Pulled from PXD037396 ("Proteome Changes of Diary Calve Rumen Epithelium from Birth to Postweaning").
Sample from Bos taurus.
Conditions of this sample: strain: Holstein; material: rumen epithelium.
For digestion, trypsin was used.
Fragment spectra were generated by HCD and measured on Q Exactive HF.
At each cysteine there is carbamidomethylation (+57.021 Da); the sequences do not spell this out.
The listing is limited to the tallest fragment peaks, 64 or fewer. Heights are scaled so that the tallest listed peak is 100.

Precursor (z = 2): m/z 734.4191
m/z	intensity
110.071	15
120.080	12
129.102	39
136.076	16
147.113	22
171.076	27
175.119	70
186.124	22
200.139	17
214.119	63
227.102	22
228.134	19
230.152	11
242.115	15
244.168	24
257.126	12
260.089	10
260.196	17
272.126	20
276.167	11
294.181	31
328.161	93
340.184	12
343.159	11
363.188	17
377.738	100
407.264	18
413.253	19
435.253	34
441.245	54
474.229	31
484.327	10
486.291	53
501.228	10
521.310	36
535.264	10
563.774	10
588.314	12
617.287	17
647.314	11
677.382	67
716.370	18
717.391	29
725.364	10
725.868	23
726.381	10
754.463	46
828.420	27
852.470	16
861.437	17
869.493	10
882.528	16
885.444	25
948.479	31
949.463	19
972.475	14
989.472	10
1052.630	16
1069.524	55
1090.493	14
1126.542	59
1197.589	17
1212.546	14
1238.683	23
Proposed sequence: TKDAGIQPQLQIR (confidence 90%)
Modified residues: none; Bonds covered: 5 of 12; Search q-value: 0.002; Organism: Bos taurus; Measured neutral mass: 1466.824 Da; Residues whose order the peaks leave open: T1-K2, D3-A4, G5-I6, P8-I12
Fragment ions:
377.738	y6++
175.119	y1
754.463	y6
1238.683	y11
882.528	y7
1052.630	y9
230.152	b2